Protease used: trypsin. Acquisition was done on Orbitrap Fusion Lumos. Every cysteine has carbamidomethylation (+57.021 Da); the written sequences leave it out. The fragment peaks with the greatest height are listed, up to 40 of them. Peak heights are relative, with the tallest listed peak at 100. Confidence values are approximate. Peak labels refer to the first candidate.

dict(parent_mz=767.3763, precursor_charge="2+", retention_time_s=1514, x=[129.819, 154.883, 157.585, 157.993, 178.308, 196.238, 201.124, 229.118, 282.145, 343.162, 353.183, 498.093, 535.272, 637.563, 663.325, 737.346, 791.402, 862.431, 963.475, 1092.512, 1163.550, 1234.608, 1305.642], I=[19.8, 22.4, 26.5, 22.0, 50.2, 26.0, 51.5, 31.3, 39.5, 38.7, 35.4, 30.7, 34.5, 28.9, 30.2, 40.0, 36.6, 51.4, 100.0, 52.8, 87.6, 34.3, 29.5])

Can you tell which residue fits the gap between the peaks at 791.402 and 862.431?
Between the peaks lies a gap of 71.029, matching alanine (A), for which the residue mass is 71.037.

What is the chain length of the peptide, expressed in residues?
Peptide length = 15 residues.

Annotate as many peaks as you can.
mz,ion
535.272,y5
663.325,y6
791.402,y7
862.431,y8
963.475,y9
1092.512,y10
1163.550,y11
1234.608,y12
1305.642,y13
229.118,b2
282.145,b3-H2O
353.183,b4-H2O
201.124,a2
343.162,internal AAAE

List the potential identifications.
1) EVAAAETAQQTASEK: near certain

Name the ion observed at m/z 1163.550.
The ion observed at m/z 1163.550 is y11. It represents the last 11 residues (AETAQQTASEK), charge 1+.

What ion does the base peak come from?
What appears at m/z 963.475 is y9, namely the last 9 residues (TAQQTASEK), charge 1+.

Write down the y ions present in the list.
y5, y6, y7, y8, y9, y10, y11, y12 and y13.